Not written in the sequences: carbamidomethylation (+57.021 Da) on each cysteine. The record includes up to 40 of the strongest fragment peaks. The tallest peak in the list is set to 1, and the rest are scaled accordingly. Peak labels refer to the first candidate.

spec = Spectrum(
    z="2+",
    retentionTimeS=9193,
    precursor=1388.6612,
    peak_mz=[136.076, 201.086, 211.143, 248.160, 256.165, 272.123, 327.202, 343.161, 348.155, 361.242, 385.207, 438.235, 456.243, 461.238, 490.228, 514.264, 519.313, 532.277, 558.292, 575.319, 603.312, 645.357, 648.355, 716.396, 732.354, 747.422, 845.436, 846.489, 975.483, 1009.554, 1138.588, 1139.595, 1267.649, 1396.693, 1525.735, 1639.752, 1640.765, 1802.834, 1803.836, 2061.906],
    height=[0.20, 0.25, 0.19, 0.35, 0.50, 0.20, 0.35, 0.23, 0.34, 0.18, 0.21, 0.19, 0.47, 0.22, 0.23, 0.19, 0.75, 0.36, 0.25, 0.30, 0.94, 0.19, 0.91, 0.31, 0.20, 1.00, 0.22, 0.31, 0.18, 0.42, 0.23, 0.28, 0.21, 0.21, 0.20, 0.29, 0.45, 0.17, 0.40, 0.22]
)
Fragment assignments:
mz,ion
248.160,y2
361.242,y3
519.313,y5
648.355,y6
747.422,y7
846.489,y8
1009.554,y9
1138.588,y10
1639.752,y14
1802.834,y15
256.165,b3
327.202,b4
456.243,b5
603.312,b6
716.396,b7
845.436,b8
438.235,b5-H2O
575.319,a6
201.086,internal AE
348.155,internal AEF
385.207,internal ALAE
461.238,internal LAEF
136.076,immonium Y
1139.595,y10 M+1
1640.765,y14 M+1
Ranked matches:
* AALAEFIEEYDEEQEYVVEGTITK (0.99)
Molecular formula: C124H186N26O46; Matched intensity: 74%; Bonds covered: 16 of 23; Neutral mass: 2775.308 Da

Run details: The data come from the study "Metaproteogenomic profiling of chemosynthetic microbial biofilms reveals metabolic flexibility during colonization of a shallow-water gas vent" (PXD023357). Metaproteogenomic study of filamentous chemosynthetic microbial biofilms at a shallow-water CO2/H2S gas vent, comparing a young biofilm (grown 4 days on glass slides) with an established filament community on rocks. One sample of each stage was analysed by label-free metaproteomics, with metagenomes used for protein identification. The sample: organism: microbial mat metagenome (Epsilon- and Gammaproteobacteria); material: filamentous microbial biofilm; setting: shallow-water marine gas vent, about 3 m depth; extract: total protein, Laemmli buffer and urea, in-gel trypsin digest; method: label-free nanoLC-MS/MS, C18, Q Exactive HF, data-dependent acquisition. Protein digestion was performed with trypsin.